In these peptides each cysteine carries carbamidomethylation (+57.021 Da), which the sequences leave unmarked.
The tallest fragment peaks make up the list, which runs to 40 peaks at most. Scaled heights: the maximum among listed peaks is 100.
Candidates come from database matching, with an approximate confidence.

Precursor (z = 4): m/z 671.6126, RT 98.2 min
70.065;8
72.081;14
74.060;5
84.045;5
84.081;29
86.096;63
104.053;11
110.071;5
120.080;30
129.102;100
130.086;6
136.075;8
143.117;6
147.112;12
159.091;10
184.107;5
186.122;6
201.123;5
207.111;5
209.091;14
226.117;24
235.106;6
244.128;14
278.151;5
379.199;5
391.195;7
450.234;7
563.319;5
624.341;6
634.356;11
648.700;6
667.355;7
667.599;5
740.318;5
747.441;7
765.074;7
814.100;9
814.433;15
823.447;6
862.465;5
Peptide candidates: {"DKFSFDLGKGEVIKAWDIAIATMK": 0.99}
Mods: none; Monoisotopic mass: 2682.4091 Da; Error: +4.5 ppm; Bond coverage: 13 of 23; Protein match: Peptidyl-prolyl cis-trans isomerase FKBP4 (FKBP4, Q02790); Location: 75-98; Species: Homo sapiens
Annotated peaks: imm V 72.081; y1 2+ 74.060; imm E-H2O 84.045; imm K-NH3 84.081; imm L/I 86.096; imm M 104.053; imm F 120.080; y1-H2O 129.102; y1-NH3 130.086; y1 147.112; imm W 159.091; int GK 186.122; int FS-CO 207.111; b2-H2O 226.117; int FS 235.106; b2 244.128; y2 278.151; y3 379.199; b3 391.195; y4 450.234; y5 563.319; y11 2+ 624.341; y6 634.356; y18 3+ 648.700; p-NH3 4+ 667.355; b6 740.318; y7 747.441; y21 3+ 765.074; y22 3+ 814.100; y22 3+ iso1 814.433; y15 2+ 823.447; y8 862.465

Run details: The sample comes from Homo sapiens. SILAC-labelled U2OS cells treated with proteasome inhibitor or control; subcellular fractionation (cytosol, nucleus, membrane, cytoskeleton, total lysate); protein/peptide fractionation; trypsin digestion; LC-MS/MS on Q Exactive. Conditions of this sample: strain: U2OS; material: cells; method: SILAC labelling, Q Exactive. The proteins underwent trypsin digestion. Fragmented by HCD.